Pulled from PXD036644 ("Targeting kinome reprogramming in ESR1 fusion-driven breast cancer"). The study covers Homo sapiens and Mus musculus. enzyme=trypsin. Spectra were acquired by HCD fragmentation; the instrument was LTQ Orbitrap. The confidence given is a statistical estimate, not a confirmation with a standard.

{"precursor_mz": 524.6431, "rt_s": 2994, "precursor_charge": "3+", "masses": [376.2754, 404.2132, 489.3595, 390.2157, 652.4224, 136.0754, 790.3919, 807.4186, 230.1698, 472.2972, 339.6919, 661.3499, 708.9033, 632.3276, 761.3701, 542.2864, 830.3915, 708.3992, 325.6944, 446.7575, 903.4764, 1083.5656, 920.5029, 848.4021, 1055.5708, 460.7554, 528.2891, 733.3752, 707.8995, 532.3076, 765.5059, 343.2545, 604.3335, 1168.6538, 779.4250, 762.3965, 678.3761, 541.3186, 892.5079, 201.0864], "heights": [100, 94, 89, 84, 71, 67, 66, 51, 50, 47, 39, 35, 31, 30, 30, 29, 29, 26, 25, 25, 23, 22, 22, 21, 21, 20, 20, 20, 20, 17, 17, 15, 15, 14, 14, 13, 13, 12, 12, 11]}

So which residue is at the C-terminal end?
Lysine, i.e. K.

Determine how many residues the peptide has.
8 residues long.

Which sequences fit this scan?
{"[TMT6plex]-RYEEIYLK[TMT6plex]": 0.99}

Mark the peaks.
136.0754: immonium Y; 230.1698: cleaved tag; 339.6919: b3 2+; 376.2754: y1; 404.2132: b4 2+; 460.7554: b5 2+; 489.3595: y2; 532.3076: b2-NH3; 542.2864: b6 2+; 652.4224: y3; 661.3499: b3-NH3; 678.3761: b3; 765.5059: y4; 779.4250: a4; 790.3919: b4-NH3; 807.4186: b4; 892.5079: a5; 903.4764: b5-NH3; 920.5029: b5; 1055.5708: a6; 1083.5656: b6; 1168.6538: y7-H2O